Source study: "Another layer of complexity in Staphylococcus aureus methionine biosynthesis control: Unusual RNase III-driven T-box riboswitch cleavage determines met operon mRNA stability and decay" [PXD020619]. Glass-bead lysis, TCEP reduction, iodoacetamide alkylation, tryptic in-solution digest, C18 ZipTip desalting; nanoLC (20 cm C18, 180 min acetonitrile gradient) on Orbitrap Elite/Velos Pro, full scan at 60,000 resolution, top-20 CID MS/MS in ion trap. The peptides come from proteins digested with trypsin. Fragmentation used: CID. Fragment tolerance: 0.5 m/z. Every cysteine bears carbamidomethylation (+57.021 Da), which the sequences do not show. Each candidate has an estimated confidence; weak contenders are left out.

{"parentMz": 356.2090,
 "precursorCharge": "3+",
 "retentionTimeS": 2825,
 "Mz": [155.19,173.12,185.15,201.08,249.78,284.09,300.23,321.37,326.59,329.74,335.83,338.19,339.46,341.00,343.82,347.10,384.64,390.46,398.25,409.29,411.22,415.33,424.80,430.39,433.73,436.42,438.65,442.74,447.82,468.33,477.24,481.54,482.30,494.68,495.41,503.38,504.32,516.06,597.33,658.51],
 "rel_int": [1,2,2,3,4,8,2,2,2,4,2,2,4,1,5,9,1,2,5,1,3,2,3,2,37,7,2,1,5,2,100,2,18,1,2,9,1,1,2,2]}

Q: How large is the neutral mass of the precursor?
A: The expression (m/z − 1.00728) × 3 evaluates to 1065.605 Da.

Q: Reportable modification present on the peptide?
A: Yes, report a heavy SILAC label on K10.

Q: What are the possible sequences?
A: LSAHYGLGLK[+8.0142]
Certainty: confident, 99%

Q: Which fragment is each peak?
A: 495.41 y5, 658.51 y6 +Y, 329.74 y6++, 398.25 y7++ +H, 433.73 y8++ +A, 477.24 y9++ +S, 201.08 b2 +LS, 173.12 a2

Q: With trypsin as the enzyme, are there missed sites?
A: Missed sites: 0.

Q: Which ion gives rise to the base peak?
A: You are looking at y9++ at m/z 477.24, which corresponds to the last 9 residues (SAHYGLGLK), charge 2+.

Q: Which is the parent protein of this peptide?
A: Phosphoribosylformylglycinamidine synthase subunit PurL (purL, A6QFS7), residues 643 to 652.

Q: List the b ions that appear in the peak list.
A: b2.